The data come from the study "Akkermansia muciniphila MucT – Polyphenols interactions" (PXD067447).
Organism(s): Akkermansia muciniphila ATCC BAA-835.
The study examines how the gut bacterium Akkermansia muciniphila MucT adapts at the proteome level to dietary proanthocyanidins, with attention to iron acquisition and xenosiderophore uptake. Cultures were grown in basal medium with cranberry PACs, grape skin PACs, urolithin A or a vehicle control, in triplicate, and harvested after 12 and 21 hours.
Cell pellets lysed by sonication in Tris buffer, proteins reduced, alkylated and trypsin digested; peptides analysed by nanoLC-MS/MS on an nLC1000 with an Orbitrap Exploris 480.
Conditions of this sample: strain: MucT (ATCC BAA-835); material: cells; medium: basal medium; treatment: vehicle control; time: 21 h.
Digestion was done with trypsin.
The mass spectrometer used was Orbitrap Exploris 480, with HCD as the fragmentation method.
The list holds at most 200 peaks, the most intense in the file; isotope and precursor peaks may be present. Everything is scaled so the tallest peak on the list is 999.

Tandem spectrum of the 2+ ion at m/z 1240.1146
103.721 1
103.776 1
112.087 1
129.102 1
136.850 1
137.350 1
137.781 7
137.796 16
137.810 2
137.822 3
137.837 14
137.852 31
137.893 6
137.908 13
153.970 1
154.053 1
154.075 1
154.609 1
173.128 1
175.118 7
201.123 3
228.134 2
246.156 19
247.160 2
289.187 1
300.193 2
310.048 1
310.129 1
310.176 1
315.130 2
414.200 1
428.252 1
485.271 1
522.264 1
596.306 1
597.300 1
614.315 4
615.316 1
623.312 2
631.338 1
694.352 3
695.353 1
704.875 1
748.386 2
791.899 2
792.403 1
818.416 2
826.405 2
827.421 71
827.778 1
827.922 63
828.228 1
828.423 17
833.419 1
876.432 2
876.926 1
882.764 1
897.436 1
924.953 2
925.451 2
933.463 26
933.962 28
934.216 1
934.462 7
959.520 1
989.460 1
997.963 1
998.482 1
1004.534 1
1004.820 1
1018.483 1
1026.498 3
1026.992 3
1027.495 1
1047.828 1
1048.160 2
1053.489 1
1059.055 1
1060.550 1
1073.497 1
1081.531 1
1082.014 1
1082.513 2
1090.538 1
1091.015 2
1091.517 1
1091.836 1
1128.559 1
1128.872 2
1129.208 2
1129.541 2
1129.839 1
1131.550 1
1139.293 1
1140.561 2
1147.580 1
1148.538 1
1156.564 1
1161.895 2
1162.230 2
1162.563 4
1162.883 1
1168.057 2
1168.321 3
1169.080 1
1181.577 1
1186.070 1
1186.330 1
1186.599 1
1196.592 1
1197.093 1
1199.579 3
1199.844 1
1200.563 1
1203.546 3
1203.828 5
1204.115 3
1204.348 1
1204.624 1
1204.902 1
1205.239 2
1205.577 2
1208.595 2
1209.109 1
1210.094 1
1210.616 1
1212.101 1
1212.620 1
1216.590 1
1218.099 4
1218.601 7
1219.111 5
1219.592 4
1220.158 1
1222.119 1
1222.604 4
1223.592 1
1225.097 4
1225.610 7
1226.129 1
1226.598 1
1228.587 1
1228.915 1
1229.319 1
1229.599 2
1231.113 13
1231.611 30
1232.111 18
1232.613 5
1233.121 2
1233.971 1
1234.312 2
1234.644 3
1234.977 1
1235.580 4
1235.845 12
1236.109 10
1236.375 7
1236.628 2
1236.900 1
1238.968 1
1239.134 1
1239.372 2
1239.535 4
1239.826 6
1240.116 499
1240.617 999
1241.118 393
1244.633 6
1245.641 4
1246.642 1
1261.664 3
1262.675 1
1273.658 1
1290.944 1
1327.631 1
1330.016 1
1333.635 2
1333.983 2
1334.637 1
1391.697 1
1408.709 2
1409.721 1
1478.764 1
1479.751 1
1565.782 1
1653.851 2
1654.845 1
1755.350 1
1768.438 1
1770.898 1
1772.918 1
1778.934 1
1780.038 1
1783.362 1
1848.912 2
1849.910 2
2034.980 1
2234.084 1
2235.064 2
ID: SLVQGEPDASSFPSGGLRATFEAR
Probability: 99%
Modified residues: none
Chemical formula: C107H167N31O37
Calculated monoisotopic mass: 2478.2139 Da
Matched intensity: 88%
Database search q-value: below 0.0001
Species: Akkermansia muciniphila
Neutral mass: 2478.215 Da
Peaks accounted for: [(1240.617, "precursor++ isotope"), (1240.116, "precursor++"), (1241.118, "precursor++ 2nd isotope"), (827.421, "y16++"), (827.922, "y16++ isotope"), (1231.611, "precursor-NH3++"), (933.962, "y18++ isotope"), (933.463, "y18++"), (246.156, "y2+"), (1232.111, "precursor-NH3++ isotope"), (828.423, "y16++ 2nd isotope"), (1231.113, "precursor-H2O++"), (175.118, "y1+"), (934.462, "y18++ 2nd isotope"), (1244.633, "y12-NH3+"), (1232.613, "precursor-NH3++ 2nd isotope"), (614.315, "b6+"), (1245.641, "y12-NH3+ isotope"), (201.123, "b2+"), (1026.992, "y20++ isotope"), (1026.498, "y20++"), (1261.664, "y12+"), (694.352, "y6+"), (925.451, "y18-NH3++ isotope"), (1849.910, "y18-NH3+ isotope"), (315.130, "internal QGE"), (1082.513, "y21-NH3++ isotope"), (924.953, "y18-NH3++"), (818.416, "y16-H2O++"), (876.432, "y17-NH3++"), (300.193, "b3+"), (1233.121, "precursor-NH3++ 3rd isotope"), (1848.912, "y18-NH3+"), (826.405, "b8+"), (247.160, "y2+ isotope"), (791.899, "y15++"), (748.386, "y14++"), (1408.709, "y13+"), (228.134, "internal VQ"), (623.312, "y5+"), (1653.851, "y16+"), (1654.845, "y16+ isotope"), (1565.782, "y15-NH3+"), (704.875, "y13++"), (173.128, "a2+"), (485.271, "b5+"), (1262.675, "y12+ isotope"), (2234.084, "b22+"), (897.436, "b9+"), (1090.538, "y21++"), (997.963, "y19++"), (792.403, "y15++ isotope"), (1082.014, "y21-NH3++"), (833.419, "y7-NH3+"), (876.926, "y17-NH3++ isotope"), (1391.697, "y13-NH3+"), (596.306, "b6-H2O+"), (631.338, "y12++"), (1053.489, "b11-H2O+"), (1409.721, "y13+ isotope"), (989.460, "y19-NH3++"), (1147.580, "y11-NH3+"), (1200.563, "b12-H2O+"), (2034.980, "y20-NH3+"), (414.200, "internal VQGE"), (522.264, "y4+"), (1478.764, "y14-NH3+"), (1027.495, "y20++ 2nd isotope"), (112.087, "immonium R-NH3"), (1060.550, "y10-NH3+"), (428.252, "b4+"), (695.353, "y6+ isotope"), (615.316, "b6+ isotope"), (1081.531, "y21-H2O++"), (1246.642, "y12-NH3+ 2nd isotope"), (1131.550, "y22-NH3++"), (1197.093, "y23++ isotope"), (1196.592, "y23++")]